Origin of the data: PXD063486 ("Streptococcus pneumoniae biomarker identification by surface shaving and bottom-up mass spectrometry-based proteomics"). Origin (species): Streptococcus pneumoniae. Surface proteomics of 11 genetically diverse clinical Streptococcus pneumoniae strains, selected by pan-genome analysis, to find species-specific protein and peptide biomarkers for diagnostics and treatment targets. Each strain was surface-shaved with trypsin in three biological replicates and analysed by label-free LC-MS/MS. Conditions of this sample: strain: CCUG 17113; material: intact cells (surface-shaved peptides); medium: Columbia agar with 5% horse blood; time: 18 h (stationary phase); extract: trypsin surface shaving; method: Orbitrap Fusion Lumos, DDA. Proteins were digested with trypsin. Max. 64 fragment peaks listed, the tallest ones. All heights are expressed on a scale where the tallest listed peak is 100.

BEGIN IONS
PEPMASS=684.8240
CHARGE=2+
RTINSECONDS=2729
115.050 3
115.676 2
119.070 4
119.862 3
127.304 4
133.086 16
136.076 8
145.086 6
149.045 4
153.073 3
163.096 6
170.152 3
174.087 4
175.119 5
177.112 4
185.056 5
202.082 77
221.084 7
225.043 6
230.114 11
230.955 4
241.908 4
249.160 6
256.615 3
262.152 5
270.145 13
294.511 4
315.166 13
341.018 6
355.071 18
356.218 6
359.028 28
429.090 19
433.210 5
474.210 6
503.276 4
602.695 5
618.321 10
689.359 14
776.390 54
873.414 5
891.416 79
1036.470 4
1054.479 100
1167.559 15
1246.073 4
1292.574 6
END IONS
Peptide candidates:
- SNIYDSANELSR (99%)
Theoretical neutral mass: 1367.6317 Da; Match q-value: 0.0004; From protein: UPF0342 protein SP_1372 (SP_1372, Q97Q59); Location: 2-13; Neutral mass: 1367.633 Da
Fragment assignments:
175.12: y1
262.15: y2
618.32: y5
689.36: y6
776.39: y7
891.42: y8
1054.48: y9
1167.56: y10
202.08: b2
315.17: b3
873.41: y8-H2O
1036.47: y9-H2O
185.06: b2-NH3
174.09: a2
136.08: immonium Y